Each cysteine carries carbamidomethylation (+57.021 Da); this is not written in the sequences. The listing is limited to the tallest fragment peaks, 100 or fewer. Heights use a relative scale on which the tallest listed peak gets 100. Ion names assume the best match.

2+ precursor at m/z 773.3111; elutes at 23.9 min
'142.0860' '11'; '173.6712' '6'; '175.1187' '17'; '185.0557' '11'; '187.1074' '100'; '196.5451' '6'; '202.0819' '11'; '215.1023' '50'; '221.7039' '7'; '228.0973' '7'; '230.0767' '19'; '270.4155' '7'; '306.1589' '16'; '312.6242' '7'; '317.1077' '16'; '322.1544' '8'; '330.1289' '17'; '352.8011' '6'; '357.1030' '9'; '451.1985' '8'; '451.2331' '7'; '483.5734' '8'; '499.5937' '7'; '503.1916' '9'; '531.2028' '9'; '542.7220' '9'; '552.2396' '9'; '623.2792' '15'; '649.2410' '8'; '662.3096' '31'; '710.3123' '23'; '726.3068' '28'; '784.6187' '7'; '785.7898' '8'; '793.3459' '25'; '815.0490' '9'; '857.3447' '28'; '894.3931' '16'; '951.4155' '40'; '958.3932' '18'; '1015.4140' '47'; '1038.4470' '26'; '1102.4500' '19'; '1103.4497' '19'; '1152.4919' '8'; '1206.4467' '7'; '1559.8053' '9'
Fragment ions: 175.1187 -> y1 +R; 322.1544 -> y2 +M(+15.99); 451.1985 -> y3 +E; 552.2396 -> y4 +T; 726.3068 -> y6 +SS; 857.3447 -> y7 +M; 958.3932 -> y8 +T; 1015.4140 -> y9 +G; 1102.4500 -> y10 +S; 215.1023 -> b2 +DV; 330.1289 -> b3 +D; 531.2028 -> b5 +NS; 662.3096 -> y6-64; 793.3459 -> y7-64; 894.3931 -> y8-64; 951.4155 -> y9-64; 1038.4470 -> y10-64; 542.7220 -> y10-18(2+); 1152.4919 -> y11-64; 1206.4467 -> b12-18; 187.1074 -> a2; 202.0819 -> int NS; 230.0767 -> int DN; 317.1077 -> int DNS; 1103.4497 -> y10 13C
Ranking:
1. DVDNSGTMSSTEM(+15.99)R (confidence 55%)
2. DVDNSGTM(+15.99)SSTEMR (confidence 45%)
Protein match: Calpain-2 catalytic subunit (CAPN2, A0A671TFU1)
Position in protein: 603-616
Species: Sparus aurata

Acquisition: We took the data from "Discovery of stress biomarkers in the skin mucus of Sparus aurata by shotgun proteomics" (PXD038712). The sample was prepared from Sparus aurata. Recorded for this sample: material: skin mucus; treatment: hypoxia. Proteolytic enzyme: trypsin. Instrument for these spectra: Q Exactive.